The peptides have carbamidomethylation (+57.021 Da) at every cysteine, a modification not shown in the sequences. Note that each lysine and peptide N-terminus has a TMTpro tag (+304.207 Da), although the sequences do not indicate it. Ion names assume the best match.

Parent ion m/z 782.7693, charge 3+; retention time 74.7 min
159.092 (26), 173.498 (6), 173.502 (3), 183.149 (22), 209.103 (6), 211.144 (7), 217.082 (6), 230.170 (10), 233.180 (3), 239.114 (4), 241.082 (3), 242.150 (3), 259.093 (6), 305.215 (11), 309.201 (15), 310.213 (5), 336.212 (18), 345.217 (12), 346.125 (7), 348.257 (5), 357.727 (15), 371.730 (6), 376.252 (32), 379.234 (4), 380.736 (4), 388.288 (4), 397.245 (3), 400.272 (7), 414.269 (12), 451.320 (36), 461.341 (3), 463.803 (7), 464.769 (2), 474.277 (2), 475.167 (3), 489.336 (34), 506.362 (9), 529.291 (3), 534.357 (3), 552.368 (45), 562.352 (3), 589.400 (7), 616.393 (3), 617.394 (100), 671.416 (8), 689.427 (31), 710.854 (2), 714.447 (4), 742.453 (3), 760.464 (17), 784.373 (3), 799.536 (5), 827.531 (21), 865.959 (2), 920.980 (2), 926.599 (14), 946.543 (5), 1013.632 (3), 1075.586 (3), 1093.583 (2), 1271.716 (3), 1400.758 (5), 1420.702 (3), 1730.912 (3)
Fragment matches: y1 +K = 451.32 | y2 +T = 552.37 | y3 +H = 689.43 | y3++ = 345.22 | y4 +A = 760.46 | y4++ = 380.74 | y5 +W = 946.54 | y6 +E = 1075.59 | y9 +SEE = 1420.70 | y9++ = 710.85 | b1 +A = 376.25 | b2 +L = 489.34 | b3 +Q = 617.39 | b4 +P = 714.45 | b5 +I = 827.53 | b6 +V = 926.60 | b7 +S = 1013.63 | b9 +EE = 1271.72 | b10 +E = 1400.76 | y2-H2O = 534.36 | y3-H2O = 671.42 | y3-H2O++ = 336.21 | y4-H2O = 742.45 | y4-H2O++ = 371.73 | y5-H2O++ = 464.77 | y6-H2O++ = 529.29 | y13-NH3++ = 920.98 | a1 = 348.26 | a2 = 461.34 | a3 = 589.40 | a5 = 799.54 | internal PI-CO = 183.15 | internal AH = 209.10 | internal PI = 211.14 | internal SE = 217.08 | internal HT = 239.11 | internal EE-H2O = 241.08 | internal LQ = 242.15 | internal EE = 259.09 | internal PIV = 310.21 | internal SEE = 346.13 | internal PIVS = 397.25 | internal SEEE = 475.17 | imm(W) = 159.09 | whole tag = 305.22
Proposed peptide: ALQPIVSEEEWAHTK - firm
Modified residues: only the fixed ones; Calculated monoisotopic mass: 2345.2876 Da; Precursor error: -0.7 ppm; Share of listed intensity explained: 83%; Neutral mass: 2345.286 Da

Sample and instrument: The sample was sourced from Rattus norvegicus. Sample details: material: whole brain. Proteolysis was carried out with trypsin. Precursors were fragmented using HCD; instrument: Orbitrap Fusion.